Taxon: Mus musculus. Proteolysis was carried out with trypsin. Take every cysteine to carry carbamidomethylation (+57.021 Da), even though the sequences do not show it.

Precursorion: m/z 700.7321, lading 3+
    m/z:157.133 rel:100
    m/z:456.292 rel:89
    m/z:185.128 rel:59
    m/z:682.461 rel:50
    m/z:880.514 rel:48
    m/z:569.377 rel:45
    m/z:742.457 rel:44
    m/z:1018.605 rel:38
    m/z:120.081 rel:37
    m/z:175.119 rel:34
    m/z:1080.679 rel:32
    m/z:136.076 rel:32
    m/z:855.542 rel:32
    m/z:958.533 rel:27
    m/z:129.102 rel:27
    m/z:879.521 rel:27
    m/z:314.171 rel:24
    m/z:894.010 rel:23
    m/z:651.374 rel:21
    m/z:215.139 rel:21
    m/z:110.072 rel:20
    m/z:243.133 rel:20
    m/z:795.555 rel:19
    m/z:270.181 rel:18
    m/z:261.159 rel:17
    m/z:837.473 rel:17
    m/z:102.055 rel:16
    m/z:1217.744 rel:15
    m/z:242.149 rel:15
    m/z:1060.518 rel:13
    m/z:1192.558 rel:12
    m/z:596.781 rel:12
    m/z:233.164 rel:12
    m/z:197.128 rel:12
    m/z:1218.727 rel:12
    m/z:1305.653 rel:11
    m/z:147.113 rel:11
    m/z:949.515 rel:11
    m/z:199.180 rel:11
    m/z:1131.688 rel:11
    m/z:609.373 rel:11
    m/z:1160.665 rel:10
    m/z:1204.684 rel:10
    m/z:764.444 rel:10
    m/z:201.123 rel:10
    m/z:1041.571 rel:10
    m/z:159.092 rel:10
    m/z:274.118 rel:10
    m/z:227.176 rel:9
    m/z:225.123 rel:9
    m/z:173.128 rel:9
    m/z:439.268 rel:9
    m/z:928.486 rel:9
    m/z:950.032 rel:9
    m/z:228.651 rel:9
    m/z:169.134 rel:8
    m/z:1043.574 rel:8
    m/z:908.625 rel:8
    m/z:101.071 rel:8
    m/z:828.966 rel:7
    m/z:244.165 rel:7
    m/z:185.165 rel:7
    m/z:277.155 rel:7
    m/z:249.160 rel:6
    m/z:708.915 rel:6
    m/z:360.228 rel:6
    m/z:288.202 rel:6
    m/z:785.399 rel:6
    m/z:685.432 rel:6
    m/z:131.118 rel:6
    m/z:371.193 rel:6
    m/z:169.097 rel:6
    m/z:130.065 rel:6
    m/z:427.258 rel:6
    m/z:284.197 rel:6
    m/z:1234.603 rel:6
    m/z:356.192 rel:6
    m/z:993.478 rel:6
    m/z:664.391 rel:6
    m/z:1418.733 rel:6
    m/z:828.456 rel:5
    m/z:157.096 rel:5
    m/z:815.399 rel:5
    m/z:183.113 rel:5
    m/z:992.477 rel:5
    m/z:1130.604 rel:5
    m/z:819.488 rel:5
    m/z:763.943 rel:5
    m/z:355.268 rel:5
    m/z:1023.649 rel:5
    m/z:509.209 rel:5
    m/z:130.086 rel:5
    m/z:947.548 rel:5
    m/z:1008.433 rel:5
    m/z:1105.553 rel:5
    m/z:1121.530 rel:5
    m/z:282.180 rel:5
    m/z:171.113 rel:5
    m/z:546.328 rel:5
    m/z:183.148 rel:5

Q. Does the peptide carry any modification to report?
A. No, nothing to report.

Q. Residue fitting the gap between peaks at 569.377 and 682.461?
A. The gap is 113.084, which matches leucine or isoleucine (L/I), residue mass 113.084.

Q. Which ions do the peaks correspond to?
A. {"y1+ +R": 175.12, "y2+ +L": 288.20, "y4+ +PA": 456.29, "y4++": 228.65, "y5+ +L": 569.38, "y6+ +L": 682.46, "y7+ +L": 795.56, "y8+ +L": 908.63, "y9+ +D": 1023.65, "y10+ +G": 1080.68, "y11+ +H": 1217.74, "y11++": 609.37, "y13++ +AQ": 708.92, "y15++ +EQ": 837.47, "y16++ +L": 894.01, "y17++ +E": 958.53, "b2+ +AL": 185.13, "b3+ +E": 314.17, "b4+ +L": 427.26, "b11+": 1192.56, "b11++": 596.78, "b12+ +L": 1305.65, "b13+ +L": 1418.73, "y4-NH3+": 439.27, "y12-H2O++": 664.39, "y14-H2O++": 763.94, "y14-NH3++": 764.44, "y15-H2O++": 828.46, "y15-NH3++": 828.97, "y17-H2O++": 949.52, "y17-NH3++": 950.03, "b10-NH3+": 1060.52, "a2+": 157.13, "int PA": 169.10, "int LL-CO": 199.18, "int LE-CO": 215.14, "int LE-H2O": 225.12, "int LL": 227.18, "int LE": 243.13, "int LPA": 282.18, "int LEQ": 371.19, "immonium Q": 101.07, "immonium E": 102.06, "immonium H": 110.07}

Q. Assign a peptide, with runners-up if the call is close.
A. ALELEQAQHGDLLLLPALR, near certain
Likely interfering peptide: VGILYLGGQLVIR, charge 2, m/z 700.93; its peaks: b2+ 157.10, b3+ 270.18, b5+ 546.33, y6+ 685.43, y7+ 742.46, y8+ 855.54, y9+ 1018.61, y10+ 1131.69